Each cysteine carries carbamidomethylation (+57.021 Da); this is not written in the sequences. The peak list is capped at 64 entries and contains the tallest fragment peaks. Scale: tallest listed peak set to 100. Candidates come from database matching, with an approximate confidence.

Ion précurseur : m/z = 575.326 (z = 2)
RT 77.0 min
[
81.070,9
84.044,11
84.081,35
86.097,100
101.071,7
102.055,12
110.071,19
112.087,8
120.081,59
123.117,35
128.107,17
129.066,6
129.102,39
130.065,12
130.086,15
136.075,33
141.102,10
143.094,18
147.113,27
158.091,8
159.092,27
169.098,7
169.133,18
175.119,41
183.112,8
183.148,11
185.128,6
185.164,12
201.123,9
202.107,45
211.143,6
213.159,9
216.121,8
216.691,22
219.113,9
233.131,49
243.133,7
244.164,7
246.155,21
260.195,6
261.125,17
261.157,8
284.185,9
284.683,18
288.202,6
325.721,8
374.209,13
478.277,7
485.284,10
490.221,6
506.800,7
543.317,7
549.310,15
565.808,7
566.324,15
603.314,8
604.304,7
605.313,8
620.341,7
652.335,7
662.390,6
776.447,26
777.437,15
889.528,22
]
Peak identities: 175.119 -> y1 +R, 478.277 -> y4 +VFG, 549.310 -> y5 +A, 662.390 -> y6 +L, 776.447 -> y7 +N, 889.528 -> y8 +I, 261.125 -> b2 +M[+15.9949]I, 374.209 -> b3 +I, 158.091 -> y1-NH3, 233.131 -> a2, 566.324 -> prec-H2O++, 86.097 -> imm. L/I, 112.087 -> imm. R-NH3, 120.081 -> imm. F
Sequences that fit:
1) M[+15.9949]IINLAVFGR 99%
Theoretical neutral mass: 1148.6376 Da | Intensity explained: 36% | Bond coverage: 6 of 9 | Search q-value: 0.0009 | Source protein: GTPase IMAP family member GIMD1 (Gimd1, E9PW74) | Residues: 7-16 | Taxon: Mus musculus | Precursor neutral mass: 1148.637 Da | Order not fixed by the main ion series: M1-I2, V7-G9

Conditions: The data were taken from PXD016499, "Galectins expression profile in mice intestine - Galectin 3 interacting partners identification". The origin of the sample is Mus musculus. Experimental condition: strain: C57BL/6; material: jejunum enterocytes. Digestion enzyme: trypsin. Fragmentation by HCD.